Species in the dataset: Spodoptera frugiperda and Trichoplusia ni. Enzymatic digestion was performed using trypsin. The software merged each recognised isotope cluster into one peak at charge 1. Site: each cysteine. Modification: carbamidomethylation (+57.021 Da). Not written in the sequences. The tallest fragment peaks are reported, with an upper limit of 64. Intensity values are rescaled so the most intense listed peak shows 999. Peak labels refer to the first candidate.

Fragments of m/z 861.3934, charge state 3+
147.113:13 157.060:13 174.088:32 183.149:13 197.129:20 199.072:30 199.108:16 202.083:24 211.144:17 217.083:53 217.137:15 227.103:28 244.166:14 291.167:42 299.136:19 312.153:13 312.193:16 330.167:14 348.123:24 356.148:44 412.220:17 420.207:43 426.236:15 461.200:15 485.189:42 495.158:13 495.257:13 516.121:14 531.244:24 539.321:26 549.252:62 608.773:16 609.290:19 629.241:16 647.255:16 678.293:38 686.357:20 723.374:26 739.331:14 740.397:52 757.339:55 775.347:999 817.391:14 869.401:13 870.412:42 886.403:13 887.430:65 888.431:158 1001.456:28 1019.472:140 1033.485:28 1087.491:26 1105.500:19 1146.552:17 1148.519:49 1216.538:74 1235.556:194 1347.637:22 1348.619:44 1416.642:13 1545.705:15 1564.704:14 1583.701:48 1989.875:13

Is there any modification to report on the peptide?
Yep: oxidation on M8.

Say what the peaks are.
y1 +K	147.113
y3 +GS	291.167
y4 +E	420.207
y5 +E	549.252
y6 +E	678.293
y7 +P	775.347
y8 +I	888.431
y9 +M	1019.472
y10 +E	1148.519
y11 +S	1235.556
y12 +L	1348.619
y13^2 +E	739.331
y14 +S	1564.704
b2 +NS	202.083
b3 +P	299.136
b4 +L	412.220
b7 +TNI	740.397
b8 +M[+15.9949]	887.430
b10 +MS	1105.500
b12 +EL	1347.637
y5-H2O	531.244
y7-H2O	757.339
b5-H2O	495.257
b7-NH3	723.374
b8-NH3	870.412
b9-NH3	1001.456
b10-H2O	1087.491
b11-H2O	1216.538
b13-H2O	1416.642
b14-H2O	1545.705
a2	174.088
internal-PL-CO	183.149
internal-SE-H2O	199.072
internal-PE-CO	199.108
internal-PL	211.144
internal-SE	217.083
internal-PE	227.103
internal-SEL-H2O	312.153
internal-PLT	312.193
internal-SEL	330.167
internal-MSE	348.123
internal-PEE	356.148
internal-PLTN	426.236
internal-PEEE	485.189
internal-M[+15.9949]MSE	495.158
internal-PLTNI	539.321
internal-PEEEGS	629.241
internal-PLTNIM[+15.9949]	686.357

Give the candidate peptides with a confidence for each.
NSPLTNIM[+15.9949]MSELSEMIPEEEGSK 0.95